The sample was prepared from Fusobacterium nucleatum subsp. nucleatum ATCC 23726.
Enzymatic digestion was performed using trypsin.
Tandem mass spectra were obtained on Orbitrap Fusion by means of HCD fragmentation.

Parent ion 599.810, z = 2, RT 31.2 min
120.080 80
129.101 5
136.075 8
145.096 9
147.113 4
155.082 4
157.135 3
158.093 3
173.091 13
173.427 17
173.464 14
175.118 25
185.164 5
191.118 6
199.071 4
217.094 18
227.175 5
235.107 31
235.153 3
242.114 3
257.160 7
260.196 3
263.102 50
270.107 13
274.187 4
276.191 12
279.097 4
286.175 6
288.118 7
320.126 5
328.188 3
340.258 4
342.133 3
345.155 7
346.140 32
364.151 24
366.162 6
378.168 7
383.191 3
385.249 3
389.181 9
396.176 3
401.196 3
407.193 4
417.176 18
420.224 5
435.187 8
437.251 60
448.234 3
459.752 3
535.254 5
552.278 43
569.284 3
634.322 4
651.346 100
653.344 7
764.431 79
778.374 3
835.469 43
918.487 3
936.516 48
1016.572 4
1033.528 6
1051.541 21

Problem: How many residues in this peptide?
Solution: 10 residues in total.

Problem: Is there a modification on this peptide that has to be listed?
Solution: No reportable modification.

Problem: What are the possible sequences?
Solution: FDTAIVDYVR
Assignment confidence: almost certain

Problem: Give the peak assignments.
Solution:
| m/z | ion |
|---|---|
| 651.346 | y5 |
| 120.080 | F immonium |
| 764.431 | y6 |
| 437.251 | y3 |
| 263.102 | b2 |
| 936.516 | y8 |
| 552.278 | y4 |
| 835.469 | y7 |
| 346.140 | b3-H2O |
| 235.107 | a2 |
| 175.118 | y1 |
| 364.151 | b3 |
| 1051.541 | y9 |
| 417.176 | b4-H2O |
| 173.091 | internal TA |
| 270.107 | internal DTA-H2O |
| 145.096 | internal TA-CO |
| 136.075 | Y immonium |
| 435.187 | b4 |
| 257.160 | y2-NH3 |
| 288.118 | internal DTA |
| 378.168 | internal VDY |
| 286.175 | internal TAI |
| 1033.528 | y9-H2O |
| 420.224 | y3-NH3 |
| 535.254 | y4-NH3 |
| 274.187 | y2 |
| 279.097 | internal DY |
| 407.193 | a4 |
| 634.322 | y5-NH3 |
| 155.082 | internal TA-H2O |
| 459.752 | y8-H2O++ |
| 328.188 | internal IVD |
| 158.093 | y1-NH3 |